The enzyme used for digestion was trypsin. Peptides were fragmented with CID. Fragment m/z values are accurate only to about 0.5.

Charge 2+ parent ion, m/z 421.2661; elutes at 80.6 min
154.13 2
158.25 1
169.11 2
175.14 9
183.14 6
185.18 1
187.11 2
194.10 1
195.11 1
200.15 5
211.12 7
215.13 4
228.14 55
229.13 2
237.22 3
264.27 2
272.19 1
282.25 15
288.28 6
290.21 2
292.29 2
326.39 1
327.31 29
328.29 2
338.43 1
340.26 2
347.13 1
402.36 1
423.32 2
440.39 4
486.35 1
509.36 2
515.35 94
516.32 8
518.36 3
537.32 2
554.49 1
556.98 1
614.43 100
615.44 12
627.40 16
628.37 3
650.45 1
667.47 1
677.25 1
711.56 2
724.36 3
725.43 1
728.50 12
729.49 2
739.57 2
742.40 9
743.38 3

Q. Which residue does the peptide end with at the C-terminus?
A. It is arginine (R).

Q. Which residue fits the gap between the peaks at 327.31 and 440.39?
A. That is a gap of 113.08, so it matches leucine or isoleucine (L/I) (residue mass 113.08).

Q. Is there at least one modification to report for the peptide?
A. The answer is no.

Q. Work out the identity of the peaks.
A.
ion	m/z
y1 +R	175.14
y2 +I	288.28
y4 +IN	515.35
y5 +V	614.43
y6 +N	728.50
b2 +LN	228.14
b3 +V	327.31
b4 +I	440.39
b2-17	211.12
b4-17	423.32
a2	200.15
y4 M+1	516.32
y5 M+1	615.44
y6 M+1	729.49

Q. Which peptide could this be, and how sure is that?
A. LNVINIR, 0.99

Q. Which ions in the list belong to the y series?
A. y1, y2, y4, y5 and y6.